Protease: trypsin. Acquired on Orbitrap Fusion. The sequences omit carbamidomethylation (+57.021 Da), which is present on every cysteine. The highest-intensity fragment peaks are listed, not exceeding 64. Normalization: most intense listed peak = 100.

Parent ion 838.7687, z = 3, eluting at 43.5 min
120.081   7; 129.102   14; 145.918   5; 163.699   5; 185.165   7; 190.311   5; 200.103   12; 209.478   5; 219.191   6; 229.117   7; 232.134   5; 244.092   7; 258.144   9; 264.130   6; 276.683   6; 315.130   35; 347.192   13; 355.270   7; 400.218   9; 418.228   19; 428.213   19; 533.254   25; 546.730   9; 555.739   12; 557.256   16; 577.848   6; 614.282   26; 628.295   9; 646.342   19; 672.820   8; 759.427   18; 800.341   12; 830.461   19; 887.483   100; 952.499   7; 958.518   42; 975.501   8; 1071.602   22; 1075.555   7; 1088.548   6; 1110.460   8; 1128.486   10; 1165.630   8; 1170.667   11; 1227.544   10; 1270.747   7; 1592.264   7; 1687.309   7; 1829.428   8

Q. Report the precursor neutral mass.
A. In daltons, 2513.284, from (m/z − 1.00728) × 3.

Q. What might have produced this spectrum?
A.
1) AQDIEAGDGTTSVVVIAGALLDAAEK (prob. 0.99)

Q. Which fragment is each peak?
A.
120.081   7 [?]; 129.102   14 [y1-H2O]; 145.918   5 [?]; 163.699   5 [?]; 185.165   7 [?]; 190.311   5 [?]; 200.103   12 [b2]; 209.478   5 [?]; 219.191   6 [?]; 229.117   7 [internal-DI]; 232.134   5 [?]; 244.092   7 [internal-QD]; 258.144   9 [y2-H2O]; 264.130   6 [?]; 276.683   6 [?]; 315.130   35 [b3]; 347.192   13 [y3]; 355.270   7 [?]; 400.218   9 [y4-H2O]; 418.228   19 [y4]; 428.213   19 [b4]; 533.254   25 [y5]; 546.730   9 [?]; 555.739   12 [?]; 557.256   16 [b5]; 577.848   6 [?]; 614.282   26 [?]; 628.295   9 [b6]; 646.342   19 [y6]; 672.820   8 [?]; 759.427   18 [y7]; 800.341   12 [b8]; 830.461   19 [y8]; 887.483   100 [y9]; 952.499   7 [?]; 958.518   42 [y10]; 975.501   8 [?]; 1071.602   22 [y11]; 1075.555   7 [?]; 1088.548   6 [?]; 1110.460   8 [?]; 1128.486   10 [b12-H2O]; 1165.630   8 [?]; 1170.667   11 [y12]; 1227.544   10 [b13-H2O]; 1270.747   7 [?]; 1592.264   7 [?]; 1687.309   7 [?]; 1829.428   8 [?]

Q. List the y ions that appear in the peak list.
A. y3, y4, y5, y6, y7, y8, y9, y10, y11 and y12.